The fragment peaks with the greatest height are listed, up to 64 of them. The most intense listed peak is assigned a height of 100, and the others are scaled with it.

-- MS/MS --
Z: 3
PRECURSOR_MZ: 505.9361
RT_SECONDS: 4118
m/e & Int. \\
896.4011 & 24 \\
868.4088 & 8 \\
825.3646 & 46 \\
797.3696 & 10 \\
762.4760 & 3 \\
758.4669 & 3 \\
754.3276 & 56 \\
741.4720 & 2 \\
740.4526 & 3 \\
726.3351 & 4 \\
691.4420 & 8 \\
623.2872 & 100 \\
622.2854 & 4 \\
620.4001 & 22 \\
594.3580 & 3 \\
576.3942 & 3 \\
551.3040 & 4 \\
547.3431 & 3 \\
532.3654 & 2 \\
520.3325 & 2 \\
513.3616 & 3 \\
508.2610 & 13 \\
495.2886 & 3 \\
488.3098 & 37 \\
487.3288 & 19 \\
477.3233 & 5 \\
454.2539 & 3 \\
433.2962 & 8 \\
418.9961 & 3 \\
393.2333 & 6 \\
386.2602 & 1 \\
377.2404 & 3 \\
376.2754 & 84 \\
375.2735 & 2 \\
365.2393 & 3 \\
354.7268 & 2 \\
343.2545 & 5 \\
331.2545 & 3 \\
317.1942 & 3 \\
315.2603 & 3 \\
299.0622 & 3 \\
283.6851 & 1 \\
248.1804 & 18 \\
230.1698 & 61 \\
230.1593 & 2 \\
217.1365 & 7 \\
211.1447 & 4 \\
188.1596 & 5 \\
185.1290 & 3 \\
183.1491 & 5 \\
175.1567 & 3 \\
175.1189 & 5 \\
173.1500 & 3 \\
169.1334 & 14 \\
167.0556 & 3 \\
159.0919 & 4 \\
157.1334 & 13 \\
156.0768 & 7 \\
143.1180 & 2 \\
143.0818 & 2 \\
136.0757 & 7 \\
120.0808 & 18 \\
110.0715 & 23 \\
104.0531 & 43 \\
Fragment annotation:
* 376.2754 = y1 +K[TMT6plex]
* 620.4001 = y3 +LM
* 691.4420 = y4 +A
* 762.4760 = y5 +A
* 393.2333 = b1 +[TMT6plex]-Y
* 508.2610 = b2 +D
* 623.2872 = b3 +D
* 754.3276 = b4 +M
* 825.3646 = b5 +A
* 896.4011 = b6 +A
* 365.2393 = a1
* 726.3351 = a4
* 797.3696 = a5
* 868.4088 = a6
* 143.0818 = internal AA
* 157.1334 = internal AL-CO
* 185.1290 = internal AL
* 104.0531 = imm(M)
* 136.0757 = imm(Y)
* 230.1698 = cleaved tag
Matches:
* [TMT6plex]-YDDMAALMK[TMT6plex] (secure)
Molecular formula: C61[13C]8H112N12[15N]2O19S2
Calculated mass: 1514.7879 Da
Precursor mass error: -0.9 ppm
Share of listed intensity explained: 67%
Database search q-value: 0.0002
Protein match: 14-3-3 domain-containing protein (LOC100691663, I3JIH8)
Location: 22-30
Protein's organism: Oreochromis niloticus
Neutral mass: 1514.786 Da
Order taken from the database: L7-M8

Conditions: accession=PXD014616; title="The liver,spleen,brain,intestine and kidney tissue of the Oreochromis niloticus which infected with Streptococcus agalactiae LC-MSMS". Source organism: Oreochromis niloticus niloticus. Proteins were subjected to digestion with trypsin. MS instrument: Q Exactive | fragmentation: HCD.